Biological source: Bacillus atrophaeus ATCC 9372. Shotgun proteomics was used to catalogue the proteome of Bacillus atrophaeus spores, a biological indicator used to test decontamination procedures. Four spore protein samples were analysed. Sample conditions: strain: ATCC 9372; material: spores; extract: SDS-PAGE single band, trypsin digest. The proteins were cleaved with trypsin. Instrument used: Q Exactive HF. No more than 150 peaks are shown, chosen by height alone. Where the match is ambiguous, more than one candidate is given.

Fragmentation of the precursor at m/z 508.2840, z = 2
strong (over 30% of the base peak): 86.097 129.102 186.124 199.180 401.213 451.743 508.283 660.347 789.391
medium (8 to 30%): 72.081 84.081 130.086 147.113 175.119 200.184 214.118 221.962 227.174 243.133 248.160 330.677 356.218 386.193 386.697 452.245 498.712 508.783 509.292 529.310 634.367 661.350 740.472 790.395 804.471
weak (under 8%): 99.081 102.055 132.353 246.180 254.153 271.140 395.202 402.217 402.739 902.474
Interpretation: ILEMKPER
ID confidence: firm, 99%
Alternatives: none
Molecular formula: C44H78N12O13S
Monoisotopic mass: 1014.5532 Da
Backbone bonds with an ion: 6 of 7
Protein match: Aspartokinase (BATR1942_06185, A0ABN3Z9D3)
Protein positions: 118-125
Taxon: Bacillus atrophaeus
Measured neutral mass: 1014.553 Da
Order taken from the database: P6-E7
Assignments:
ion	m/z
y1	175.119
y3	401.213
y4	529.310
y5	660.347
y5++	330.677
y6	789.391
y6++	395.202
y7	902.474
y7++	451.743
b2	227.174
b3	356.218
y6-H2O++	386.193
a2	199.180
precursor++	508.283
int(LE)	243.133
imm. K-NH3	84.081
imm. L/I	86.097
imm. E	102.055
a2 isotope	200.184
y6-H2O++ isotope	386.697
y3 isotope	402.217
y7++ isotope	452.245
precursor++ isotope	508.783
y5 isotope	661.350
y6 isotope	790.395